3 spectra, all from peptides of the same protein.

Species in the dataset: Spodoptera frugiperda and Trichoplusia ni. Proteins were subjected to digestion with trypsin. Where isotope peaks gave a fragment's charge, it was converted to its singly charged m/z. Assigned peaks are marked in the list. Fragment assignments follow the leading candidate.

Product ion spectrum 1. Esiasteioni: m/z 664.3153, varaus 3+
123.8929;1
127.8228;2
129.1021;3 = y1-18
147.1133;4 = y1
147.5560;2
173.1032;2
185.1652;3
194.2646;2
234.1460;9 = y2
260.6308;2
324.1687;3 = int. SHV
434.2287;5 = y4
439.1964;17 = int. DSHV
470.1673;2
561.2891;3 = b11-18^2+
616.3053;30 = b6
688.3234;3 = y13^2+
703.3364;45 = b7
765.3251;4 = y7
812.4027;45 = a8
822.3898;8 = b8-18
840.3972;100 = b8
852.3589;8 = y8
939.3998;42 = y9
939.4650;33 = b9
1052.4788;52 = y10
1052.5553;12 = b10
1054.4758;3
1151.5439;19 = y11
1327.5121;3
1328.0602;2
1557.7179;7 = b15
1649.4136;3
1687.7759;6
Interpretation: RSSVADSHVISSSEDEASK
Estimated probability: 99%

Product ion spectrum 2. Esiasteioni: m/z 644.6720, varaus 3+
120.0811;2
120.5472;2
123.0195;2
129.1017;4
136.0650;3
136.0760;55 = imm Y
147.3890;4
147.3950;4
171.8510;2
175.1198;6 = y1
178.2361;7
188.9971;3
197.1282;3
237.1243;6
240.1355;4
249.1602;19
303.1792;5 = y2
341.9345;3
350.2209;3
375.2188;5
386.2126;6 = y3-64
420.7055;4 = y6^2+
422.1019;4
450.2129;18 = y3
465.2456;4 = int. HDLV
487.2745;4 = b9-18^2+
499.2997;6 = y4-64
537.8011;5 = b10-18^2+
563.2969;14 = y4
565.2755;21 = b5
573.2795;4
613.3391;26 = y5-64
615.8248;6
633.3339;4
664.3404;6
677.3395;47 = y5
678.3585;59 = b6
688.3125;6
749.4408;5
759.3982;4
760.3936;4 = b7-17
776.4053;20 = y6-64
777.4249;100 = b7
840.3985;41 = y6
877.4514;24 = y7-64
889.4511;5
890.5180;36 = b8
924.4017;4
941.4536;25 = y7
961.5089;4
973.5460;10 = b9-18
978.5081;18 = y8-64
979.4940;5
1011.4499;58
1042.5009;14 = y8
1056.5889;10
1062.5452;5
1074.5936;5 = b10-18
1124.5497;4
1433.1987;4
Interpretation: LAQHDLVLTTYNIM[Oxidation]QR
Estimated probability: 99%

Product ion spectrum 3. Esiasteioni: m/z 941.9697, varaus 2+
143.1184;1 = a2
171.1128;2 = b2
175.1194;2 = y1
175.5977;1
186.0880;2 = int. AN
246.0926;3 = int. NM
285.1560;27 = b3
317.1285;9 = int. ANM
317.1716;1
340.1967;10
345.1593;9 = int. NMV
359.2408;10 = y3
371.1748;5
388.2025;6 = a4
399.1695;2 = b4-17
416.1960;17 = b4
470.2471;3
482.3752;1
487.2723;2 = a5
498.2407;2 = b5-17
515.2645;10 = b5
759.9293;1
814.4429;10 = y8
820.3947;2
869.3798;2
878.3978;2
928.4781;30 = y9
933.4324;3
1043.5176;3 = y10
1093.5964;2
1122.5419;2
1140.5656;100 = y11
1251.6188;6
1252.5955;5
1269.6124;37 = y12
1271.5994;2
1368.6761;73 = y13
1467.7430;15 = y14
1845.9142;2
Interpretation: VANMVVEPDNPTAADIAR
Estimated probability: 99%

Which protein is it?
Transcription termination factor 2 (LOC113504924, A0A7E5WR48, Trichoplusia ni).

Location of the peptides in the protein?
RSSVADSHVISSSEDEASK (74-92), VANMVVEPDNPTAADIAR (516-533), LAQHDLVLTTYNIMQR (719-734).

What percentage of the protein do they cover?
The peptides include 53 of the 1200 residues of the protein (4%).